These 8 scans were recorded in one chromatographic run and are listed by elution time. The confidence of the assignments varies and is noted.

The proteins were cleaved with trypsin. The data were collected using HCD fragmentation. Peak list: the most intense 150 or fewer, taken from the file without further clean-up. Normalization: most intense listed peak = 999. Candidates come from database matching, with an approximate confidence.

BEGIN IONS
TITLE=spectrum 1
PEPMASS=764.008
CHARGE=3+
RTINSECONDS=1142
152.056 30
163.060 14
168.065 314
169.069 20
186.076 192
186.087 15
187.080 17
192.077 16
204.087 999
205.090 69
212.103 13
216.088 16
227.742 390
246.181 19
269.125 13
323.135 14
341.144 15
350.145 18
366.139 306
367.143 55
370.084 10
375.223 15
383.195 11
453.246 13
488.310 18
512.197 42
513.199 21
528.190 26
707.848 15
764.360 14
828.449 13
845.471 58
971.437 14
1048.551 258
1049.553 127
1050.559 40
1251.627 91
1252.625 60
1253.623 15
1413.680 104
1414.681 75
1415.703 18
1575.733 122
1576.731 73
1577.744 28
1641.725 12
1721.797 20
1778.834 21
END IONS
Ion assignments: y2+ +VK at 246.181, y3+ +E at 375.223, y4+ +I at 488.310, b2+ +AN at 186.087, b4-NH3+ at 341.144, b5-H2O+ at 453.246, ox HexNAc-2H2O at 168.065, ox HexNAc-H2O at 186.076, ox HexNAc at 204.087, ox HexHexNAc at 366.139, ox HexHexNAcFuc at 512.197, ox Hex2HexNAc at 528.190, Y0+ at 845.471, Y1+ at 1048.551, Y2+ at 1251.627, Y3+ at 1413.680, Y4+ at 1575.733, ox HexNAc-2H2O isotope at 169.069, ox HexNAc-H2O isotope at 187.080, ox HexNAc isotope at 205.090, ox HexHexNAc isotope at 367.143, ox HexHexNAcFuc isotope at 513.199, Y1+ isotope at 1049.553, Y1+ 2nd isotope at 1050.559, Y2+ isotope at 1252.625, Y2+ 2nd isotope at 1253.623, Y3+ isotope at 1414.681, Y4+ isotope at 1576.731, Y4+ 2nd isotope at 1577.744
Proposed sequence: AN[Glycan:HexNAc4Hex3Fuc1]ATIEVK [90%]
Bonds covered: 4 of 7 | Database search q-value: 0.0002 | Residues whose order the peaks leave open: A1-N2, A3-T4, V7-K8

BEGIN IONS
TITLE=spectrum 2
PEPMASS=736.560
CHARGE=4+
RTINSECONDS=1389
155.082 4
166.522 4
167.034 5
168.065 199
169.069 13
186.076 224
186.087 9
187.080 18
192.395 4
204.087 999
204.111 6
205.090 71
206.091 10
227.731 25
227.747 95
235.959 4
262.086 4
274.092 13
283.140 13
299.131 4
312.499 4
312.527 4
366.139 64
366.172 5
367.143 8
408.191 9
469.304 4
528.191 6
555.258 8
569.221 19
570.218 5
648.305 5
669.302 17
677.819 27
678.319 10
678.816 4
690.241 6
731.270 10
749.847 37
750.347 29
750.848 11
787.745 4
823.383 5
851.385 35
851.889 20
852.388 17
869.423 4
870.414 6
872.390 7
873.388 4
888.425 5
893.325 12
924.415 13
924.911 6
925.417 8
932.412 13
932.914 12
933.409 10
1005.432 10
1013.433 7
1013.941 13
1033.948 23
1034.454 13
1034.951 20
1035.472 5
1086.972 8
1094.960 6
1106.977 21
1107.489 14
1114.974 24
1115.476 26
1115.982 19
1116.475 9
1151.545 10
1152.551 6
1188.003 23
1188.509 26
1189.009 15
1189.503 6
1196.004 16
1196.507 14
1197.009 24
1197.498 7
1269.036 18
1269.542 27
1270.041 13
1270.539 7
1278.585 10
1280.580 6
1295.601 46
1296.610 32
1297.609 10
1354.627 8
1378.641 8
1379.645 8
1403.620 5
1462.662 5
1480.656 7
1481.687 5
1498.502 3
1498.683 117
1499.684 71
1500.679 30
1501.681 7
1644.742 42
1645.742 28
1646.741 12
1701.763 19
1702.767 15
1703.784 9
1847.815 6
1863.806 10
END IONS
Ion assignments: no assignments
Proposed sequence: unidentified

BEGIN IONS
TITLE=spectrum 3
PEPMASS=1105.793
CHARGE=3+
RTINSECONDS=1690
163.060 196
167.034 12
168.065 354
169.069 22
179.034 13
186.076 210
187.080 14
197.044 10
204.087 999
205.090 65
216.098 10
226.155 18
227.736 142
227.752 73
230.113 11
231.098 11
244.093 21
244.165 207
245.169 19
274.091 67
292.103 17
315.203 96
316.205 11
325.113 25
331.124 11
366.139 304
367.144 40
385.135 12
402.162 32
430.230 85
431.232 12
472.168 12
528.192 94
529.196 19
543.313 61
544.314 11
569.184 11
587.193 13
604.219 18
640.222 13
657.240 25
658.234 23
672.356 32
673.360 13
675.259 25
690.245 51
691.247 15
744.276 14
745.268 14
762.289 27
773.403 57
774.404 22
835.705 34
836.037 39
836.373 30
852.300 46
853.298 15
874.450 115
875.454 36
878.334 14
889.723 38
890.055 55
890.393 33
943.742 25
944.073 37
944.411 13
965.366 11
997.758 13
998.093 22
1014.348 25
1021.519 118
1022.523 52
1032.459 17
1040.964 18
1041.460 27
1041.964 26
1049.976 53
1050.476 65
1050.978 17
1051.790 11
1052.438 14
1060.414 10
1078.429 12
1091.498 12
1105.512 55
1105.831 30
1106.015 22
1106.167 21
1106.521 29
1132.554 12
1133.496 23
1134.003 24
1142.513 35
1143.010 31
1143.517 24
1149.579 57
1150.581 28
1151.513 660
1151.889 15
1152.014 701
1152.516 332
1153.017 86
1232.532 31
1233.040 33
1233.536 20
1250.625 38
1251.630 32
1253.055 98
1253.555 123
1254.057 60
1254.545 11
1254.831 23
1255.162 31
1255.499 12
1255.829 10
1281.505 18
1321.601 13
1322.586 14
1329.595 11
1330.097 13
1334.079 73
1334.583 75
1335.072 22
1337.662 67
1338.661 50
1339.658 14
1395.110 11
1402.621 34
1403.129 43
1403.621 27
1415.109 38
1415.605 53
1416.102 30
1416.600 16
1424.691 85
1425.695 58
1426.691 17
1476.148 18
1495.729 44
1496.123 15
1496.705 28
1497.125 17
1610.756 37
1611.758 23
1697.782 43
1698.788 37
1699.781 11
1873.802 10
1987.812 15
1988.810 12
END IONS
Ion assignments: y2+ +PK at 244.165, y3+ +A at 315.203, y4+ +D at 430.230, y5+ +I at 543.313, y6+ +E at 672.356, y7+ +T at 773.403, y8+ +T at 874.450, y9+ +F at 1021.519, y10+ +Q at 1149.579, y11+ +T at 1250.625, y12+ +S at 1337.662, y13+ +S at 1424.691, y14+ +A at 1495.729, y15+ +D at 1610.756, y16+ +S at 1697.782, b4+ at 402.162, b6+ +SD at 604.219, b7+ +A at 675.259, b8+ +S at 762.289, b11+ +STQ at 1078.429, y2-H2O+ at 226.155, y10-NH3+ at 1132.554, b4-NH3+ at 385.135, b5-NH3+ at 472.168, b6-NH3+ at 587.193, b7-NH3+ at 658.234, b8-H2O+ at 744.276, b8-NH3+ at 745.268, b11-H2O+ at 1060.414, ox HexNAc-2H2O at 168.065, ox HexNAc-H2O at 186.076, ox HexNAc at 204.087, ox HexHexNAc at 366.139, ox Hex2HexNAc at 528.192, Y2+++ at 835.705, Y3+++ at 889.723, Y4+++ at 943.742, Y5+++ at 997.758, Y0++ at 1049.976, Y1++ at 1151.513, Y2++ at 1253.055, Y3++ at 1334.079, Y4++ at 1415.109, Y5++ at 1496.123, int TN at 216.098, int TQ at 230.113, int TE at 231.098, int NE at 244.093, int NES at 331.124, ox HexNAc-2H2O isotope at 169.069, ox HexNAc-H2O isotope at 187.080, ox HexNAc isotope at 205.090, y2+ isotope at 245.169, y3+ isotope at 316.205, ox HexHexNAc isotope at 367.144, y4+ isotope at 431.232, ox Hex2HexNAc isotope at 529.196, y5+ isotope at 544.314, y6+ isotope at 673.360, y7+ isotope at 774.404, Y2+++ isotope at 836.037, Y2+++ 2nd isotope at 836.373, y8+ isotope at 875.454, Y3+++ isotope at 890.055, Y3+++ 2nd isotope at 890.393, Y4+++ isotope at 944.073, Y4+++ 2nd isotope at 944.411, Y5+++ isotope at 998.093, y9+ isotope at 1022.523, Y0++ isotope at 1050.476, Y0++ 2nd isotope at 1050.978, y10+ isotope at 1150.581, Y1++ isotope at 1152.014, Y1++ 2nd isotope at 1152.516, Y1++ 3rd isotope at 1153.017, y11+ isotope at 1251.630, Y2++ isotope at 1253.555, Y2++ 2nd isotope at 1254.057, Y3++ isotope at 1334.583, y12+ isotope at 1338.661, y12+ 2nd isotope at 1339.658, Y4++ isotope at 1415.605, Y4++ 2nd isotope at 1416.102, Y4++ 3rd isotope at 1416.600, y13+ isotope at 1425.695, y13+ 2nd isotope at 1426.691, y15+ isotope at 1611.758, y16+ isotope at 1698.788, y16+ 2nd isotope at 1699.781
Proposed sequence: GTNESDASSTQFTTEIDAPK carrying about 1216 Da of N-glycan of unsettled composition [90%]

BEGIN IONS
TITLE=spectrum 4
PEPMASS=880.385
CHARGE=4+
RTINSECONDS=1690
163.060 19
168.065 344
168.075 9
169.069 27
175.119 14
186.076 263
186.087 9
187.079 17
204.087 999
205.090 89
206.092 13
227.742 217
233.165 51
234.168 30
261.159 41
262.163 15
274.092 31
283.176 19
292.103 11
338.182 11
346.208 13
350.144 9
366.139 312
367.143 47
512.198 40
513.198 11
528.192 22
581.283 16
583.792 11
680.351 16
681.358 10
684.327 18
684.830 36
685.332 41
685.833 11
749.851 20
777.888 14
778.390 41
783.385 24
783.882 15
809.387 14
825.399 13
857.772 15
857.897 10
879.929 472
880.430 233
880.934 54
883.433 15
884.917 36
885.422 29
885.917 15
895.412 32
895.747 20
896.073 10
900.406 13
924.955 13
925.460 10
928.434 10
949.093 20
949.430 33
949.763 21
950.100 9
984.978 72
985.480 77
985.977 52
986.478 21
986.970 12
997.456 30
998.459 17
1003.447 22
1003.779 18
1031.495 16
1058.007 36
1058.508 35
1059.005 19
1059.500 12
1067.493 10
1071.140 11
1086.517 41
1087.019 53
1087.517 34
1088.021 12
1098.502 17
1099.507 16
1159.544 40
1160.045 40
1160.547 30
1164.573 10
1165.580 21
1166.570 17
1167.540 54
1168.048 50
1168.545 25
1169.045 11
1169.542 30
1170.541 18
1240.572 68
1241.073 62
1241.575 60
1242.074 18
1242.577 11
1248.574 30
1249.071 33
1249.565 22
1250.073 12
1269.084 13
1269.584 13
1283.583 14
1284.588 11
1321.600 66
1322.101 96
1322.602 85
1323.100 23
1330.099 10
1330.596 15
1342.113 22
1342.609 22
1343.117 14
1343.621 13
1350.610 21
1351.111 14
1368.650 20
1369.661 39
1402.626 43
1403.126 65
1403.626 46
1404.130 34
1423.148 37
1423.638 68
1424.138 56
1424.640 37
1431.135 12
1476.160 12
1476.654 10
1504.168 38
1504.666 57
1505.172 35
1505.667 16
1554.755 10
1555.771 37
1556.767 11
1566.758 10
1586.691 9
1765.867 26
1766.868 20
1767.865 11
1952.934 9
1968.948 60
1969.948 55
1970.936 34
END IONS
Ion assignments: y1+ +R at 175.119, y2+ +Y at 338.182, y4+ +GW at 581.283, y5+ +V at 680.351, y6+ +E at 809.387, y8+ +GM at 997.456, y9+ +T at 1098.502, y10+ +A at 1169.542, y11+ +N at 1283.583, y14++ +PGK at 783.385, b11+ at 1086.517, ox HexNAc-2H2O at 168.065, ox HexNAc-H2O at 186.076, ox HexNAc at 204.087, ox HexHexNAc at 366.139, ox HexHexNAcFuc at 512.198, ox Hex2HexNAc at 528.192, Y0++ at 883.433, Y1++ at 984.978, Y1+Fuc++ at 1058.007, Y2+Fuc++ at 1159.544, Y3++ at 1167.540, Y4++ at 1248.574, Y0+ at 1765.867, Y1+ at 1968.948, int NA at 186.087, int PGK at 283.176, ox HexNAc-2H2O isotope at 169.069, ox HexNAc-H2O isotope at 187.079, ox HexNAc isotope at 205.090, ox HexNAc 2nd isotope at 206.092, ox HexHexNAc isotope at 367.143, ox HexHexNAcFuc isotope at 513.198, y5+ isotope at 681.358, y14++ isotope at 783.882, Y1++ isotope at 985.480, Y1++ 2nd isotope at 985.977, Y1++ 3rd isotope at 986.478, y8+ isotope at 998.459, Y1+Fuc++ isotope at 1058.508, Y1+Fuc++ 2nd isotope at 1059.005, Y1+Fuc++ 3rd isotope at 1059.500, b11+ isotope at 1087.517, y9+ isotope at 1099.507, Y2+Fuc++ isotope at 1160.045, Y2+Fuc++ 2nd isotope at 1160.547, Y3++ isotope at 1168.048, Y3++ 2nd isotope at 1168.545, Y3++ 3rd isotope at 1169.045, y10+ isotope at 1170.541, Y4++ isotope at 1249.071, Y4++ 2nd isotope at 1249.565, Y4++ 3rd isotope at 1250.073, y11+ isotope at 1284.588, Y0+ isotope at 1766.868, Y0+ 2nd isotope at 1767.865, Y1+ isotope at 1969.948, Y1+ 2nd isotope at 1970.936
Proposed sequence: ISPGKNATGMEVGWYR with an N-glycan of about 1753 Da, composition not settled [90%]

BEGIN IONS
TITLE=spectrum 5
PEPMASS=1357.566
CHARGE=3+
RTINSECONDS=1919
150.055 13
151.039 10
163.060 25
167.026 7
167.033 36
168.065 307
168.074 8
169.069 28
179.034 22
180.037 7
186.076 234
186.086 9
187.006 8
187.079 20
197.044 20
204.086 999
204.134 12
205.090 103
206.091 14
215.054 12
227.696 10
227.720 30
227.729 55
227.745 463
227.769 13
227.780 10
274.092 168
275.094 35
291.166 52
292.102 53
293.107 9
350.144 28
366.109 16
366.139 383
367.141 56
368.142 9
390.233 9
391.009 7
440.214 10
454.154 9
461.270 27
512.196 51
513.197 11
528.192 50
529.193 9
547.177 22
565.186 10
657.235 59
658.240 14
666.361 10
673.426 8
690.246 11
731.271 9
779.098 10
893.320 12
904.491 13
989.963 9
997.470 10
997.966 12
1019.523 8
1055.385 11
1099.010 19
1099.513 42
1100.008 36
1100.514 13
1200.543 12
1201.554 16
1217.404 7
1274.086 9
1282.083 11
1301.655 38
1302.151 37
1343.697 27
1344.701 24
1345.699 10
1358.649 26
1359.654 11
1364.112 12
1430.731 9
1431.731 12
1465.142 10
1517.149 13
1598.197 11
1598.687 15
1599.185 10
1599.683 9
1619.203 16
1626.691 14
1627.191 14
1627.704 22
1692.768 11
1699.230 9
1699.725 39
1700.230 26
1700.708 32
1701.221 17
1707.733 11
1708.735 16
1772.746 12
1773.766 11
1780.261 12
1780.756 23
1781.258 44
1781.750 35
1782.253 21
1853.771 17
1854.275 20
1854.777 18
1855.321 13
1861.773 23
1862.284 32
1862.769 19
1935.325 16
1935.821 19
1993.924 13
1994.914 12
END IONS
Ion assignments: y2+ +GK at 204.134, y3+ +S at 291.166, y5+ +AV at 461.270, y9+ at 904.491, y13+ at 1343.697, b5-NH3+ at 547.177, ox HexNAc-2H2O at 168.065, ox HexNAc-H2O at 186.076, ox HexNAc at 204.086, ox HexHexNAc at 366.139, ox HexHexNAcFuc at 512.196, ox Hex2HexNAc at 528.192, Y0++ at 997.470, Y1++ at 1099.010, Y2++ at 1200.543, Y0+ at 1993.924, int PNLD at 440.214, ox HexNAc-2H2O isotope at 169.069, ox HexNAc-H2O isotope at 187.079, ox HexNAc isotope at 205.090, ox HexNAc 2nd isotope at 206.091, ox HexHexNAc isotope at 367.141, ox HexHexNAc 2nd isotope at 368.142, ox HexHexNAcFuc isotope at 513.197, ox Hex2HexNAc isotope at 529.193, Y0++ isotope at 997.966, Y1++ isotope at 1099.513, Y1++ 2nd isotope at 1100.008, Y1++ 3rd isotope at 1100.514, y13+ isotope at 1344.701, y13+ 2nd isotope at 1345.699, Y0+ isotope at 1994.914
Proposed sequence: TNSTC[Carbamidomethyl]SPNLDAC[Carbamidomethyl]LVAVSGK carrying about 2077 Da of N-glycan of unsettled composition [90%]

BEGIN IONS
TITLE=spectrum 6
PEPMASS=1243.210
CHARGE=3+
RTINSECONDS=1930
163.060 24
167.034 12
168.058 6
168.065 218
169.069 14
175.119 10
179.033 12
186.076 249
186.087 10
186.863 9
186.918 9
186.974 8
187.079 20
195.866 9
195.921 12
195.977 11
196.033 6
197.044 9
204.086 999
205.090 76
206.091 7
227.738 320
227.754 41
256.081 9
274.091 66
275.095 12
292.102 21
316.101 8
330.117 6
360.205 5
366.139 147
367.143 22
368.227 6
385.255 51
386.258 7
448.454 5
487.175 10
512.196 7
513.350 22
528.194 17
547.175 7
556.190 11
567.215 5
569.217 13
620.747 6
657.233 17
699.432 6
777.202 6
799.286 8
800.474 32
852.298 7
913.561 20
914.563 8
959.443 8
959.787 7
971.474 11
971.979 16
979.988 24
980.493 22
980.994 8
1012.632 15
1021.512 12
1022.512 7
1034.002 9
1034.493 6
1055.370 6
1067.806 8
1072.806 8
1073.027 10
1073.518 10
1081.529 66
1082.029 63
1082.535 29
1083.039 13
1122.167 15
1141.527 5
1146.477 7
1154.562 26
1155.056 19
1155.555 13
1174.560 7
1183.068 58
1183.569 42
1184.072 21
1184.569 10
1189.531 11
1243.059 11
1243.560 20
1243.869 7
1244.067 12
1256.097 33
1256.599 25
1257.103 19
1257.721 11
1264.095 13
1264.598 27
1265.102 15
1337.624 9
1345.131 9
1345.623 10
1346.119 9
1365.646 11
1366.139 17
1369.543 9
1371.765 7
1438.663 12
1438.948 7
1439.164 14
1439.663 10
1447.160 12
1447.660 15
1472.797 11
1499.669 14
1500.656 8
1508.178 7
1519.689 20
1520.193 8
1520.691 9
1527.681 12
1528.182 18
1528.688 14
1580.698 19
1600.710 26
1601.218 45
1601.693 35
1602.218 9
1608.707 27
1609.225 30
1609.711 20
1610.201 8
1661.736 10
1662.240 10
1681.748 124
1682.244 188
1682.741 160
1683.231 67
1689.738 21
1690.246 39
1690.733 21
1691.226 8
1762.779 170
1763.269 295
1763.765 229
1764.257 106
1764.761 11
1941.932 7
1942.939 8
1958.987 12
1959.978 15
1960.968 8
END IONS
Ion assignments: y3+ +PLR at 385.255, y4+ +K at 513.350, y6+ +TW at 800.474, y7+ +I at 913.561, y8+ +V at 1012.632, y10+ +NM at 1257.721, y12+ +TN at 1472.797, b5+ at 487.175, ox HexNAc-2H2O at 168.065, ox HexNAc-H2O at 186.076, ox HexNAc at 204.086, ox HexHexNAc at 366.139, ox Hex2HexNAc at 528.194, Y0++ at 979.988, Y1++ at 1081.529, Y1+Fuc++ at 1154.562, Y2++ at 1183.068, Y2+Fuc++ at 1256.097, Y3++ at 1264.095, Y0+ at 1958.987, ox HexNAc-2H2O isotope at 169.069, ox HexNAc isotope at 205.090, ox HexNAc 2nd isotope at 206.091, ox HexHexNAc isotope at 367.143, y3+ isotope at 386.258, y7+ isotope at 914.563, Y0++ isotope at 980.493, Y0++ 2nd isotope at 980.994, Y1++ isotope at 1082.029, Y1++ 2nd isotope at 1082.535, Y1++ 3rd isotope at 1083.039, Y1+Fuc++ isotope at 1155.056, Y1+Fuc++ 2nd isotope at 1155.555, Y2++ isotope at 1183.569, Y2++ 2nd isotope at 1184.072, Y2++ 3rd isotope at 1184.569, Y2+Fuc++ isotope at 1256.599, Y2+Fuc++ 2nd isotope at 1257.103, Y3++ isotope at 1264.598, Y3++ 2nd isotope at 1265.102, Y0+ isotope at 1959.978, Y0+ 2nd isotope at 1960.968
Proposed sequence: GEGNETNNMVITWKPLR plus an N-glycan near 1769 Da; its composition is open [90%]

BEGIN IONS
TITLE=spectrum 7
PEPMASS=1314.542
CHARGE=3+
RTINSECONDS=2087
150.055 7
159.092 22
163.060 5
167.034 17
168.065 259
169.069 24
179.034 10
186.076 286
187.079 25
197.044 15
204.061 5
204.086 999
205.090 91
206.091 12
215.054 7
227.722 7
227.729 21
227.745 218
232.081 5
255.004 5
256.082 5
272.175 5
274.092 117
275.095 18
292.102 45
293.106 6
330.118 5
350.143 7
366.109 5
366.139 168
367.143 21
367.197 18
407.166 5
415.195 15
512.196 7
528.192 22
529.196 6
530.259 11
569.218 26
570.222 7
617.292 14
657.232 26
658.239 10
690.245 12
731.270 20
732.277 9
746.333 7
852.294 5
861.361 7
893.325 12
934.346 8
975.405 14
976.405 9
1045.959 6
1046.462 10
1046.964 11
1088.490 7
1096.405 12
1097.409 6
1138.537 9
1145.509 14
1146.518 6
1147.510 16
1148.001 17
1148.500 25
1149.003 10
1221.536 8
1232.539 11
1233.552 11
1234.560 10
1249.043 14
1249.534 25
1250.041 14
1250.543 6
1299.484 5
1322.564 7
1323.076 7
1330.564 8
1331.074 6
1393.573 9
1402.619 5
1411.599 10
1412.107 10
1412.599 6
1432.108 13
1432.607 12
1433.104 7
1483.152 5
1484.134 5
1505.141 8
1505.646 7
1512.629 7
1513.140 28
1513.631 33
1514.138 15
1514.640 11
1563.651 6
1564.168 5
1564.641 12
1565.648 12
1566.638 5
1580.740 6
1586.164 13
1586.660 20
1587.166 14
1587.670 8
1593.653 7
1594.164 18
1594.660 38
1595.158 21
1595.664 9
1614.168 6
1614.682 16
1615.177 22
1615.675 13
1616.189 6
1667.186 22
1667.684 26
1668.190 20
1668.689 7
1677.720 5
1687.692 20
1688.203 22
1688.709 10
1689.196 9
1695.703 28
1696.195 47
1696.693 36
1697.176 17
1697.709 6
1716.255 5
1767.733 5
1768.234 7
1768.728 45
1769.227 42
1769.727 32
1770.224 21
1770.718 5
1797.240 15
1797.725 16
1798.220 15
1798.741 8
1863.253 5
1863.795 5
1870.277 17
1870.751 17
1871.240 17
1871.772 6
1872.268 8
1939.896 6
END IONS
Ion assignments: no assignments
Proposed sequence: not identified

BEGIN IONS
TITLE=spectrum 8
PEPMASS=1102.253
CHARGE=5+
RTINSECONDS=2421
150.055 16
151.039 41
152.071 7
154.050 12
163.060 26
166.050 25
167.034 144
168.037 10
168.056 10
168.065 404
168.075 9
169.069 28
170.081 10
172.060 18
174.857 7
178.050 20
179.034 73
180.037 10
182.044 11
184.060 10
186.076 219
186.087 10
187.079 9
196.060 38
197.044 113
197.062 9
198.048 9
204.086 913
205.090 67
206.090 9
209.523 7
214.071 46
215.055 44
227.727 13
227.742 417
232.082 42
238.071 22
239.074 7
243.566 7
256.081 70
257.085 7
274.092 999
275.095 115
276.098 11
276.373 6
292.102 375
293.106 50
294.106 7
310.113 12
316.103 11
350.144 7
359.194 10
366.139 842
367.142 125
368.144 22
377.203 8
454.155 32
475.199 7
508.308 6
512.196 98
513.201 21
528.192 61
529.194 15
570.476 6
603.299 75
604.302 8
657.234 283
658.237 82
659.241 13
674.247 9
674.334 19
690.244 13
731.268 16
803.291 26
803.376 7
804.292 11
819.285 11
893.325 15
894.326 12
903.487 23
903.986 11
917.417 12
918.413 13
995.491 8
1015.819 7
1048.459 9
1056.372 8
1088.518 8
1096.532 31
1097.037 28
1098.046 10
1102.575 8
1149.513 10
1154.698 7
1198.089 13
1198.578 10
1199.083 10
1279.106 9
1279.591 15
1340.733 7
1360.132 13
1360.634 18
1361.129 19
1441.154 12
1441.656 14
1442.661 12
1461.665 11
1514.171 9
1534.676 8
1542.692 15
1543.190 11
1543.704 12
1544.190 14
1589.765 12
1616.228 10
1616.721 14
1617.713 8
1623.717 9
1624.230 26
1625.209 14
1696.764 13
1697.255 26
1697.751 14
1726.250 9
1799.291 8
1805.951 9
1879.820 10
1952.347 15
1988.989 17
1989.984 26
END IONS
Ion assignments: no assignments
Proposed sequence: unidentified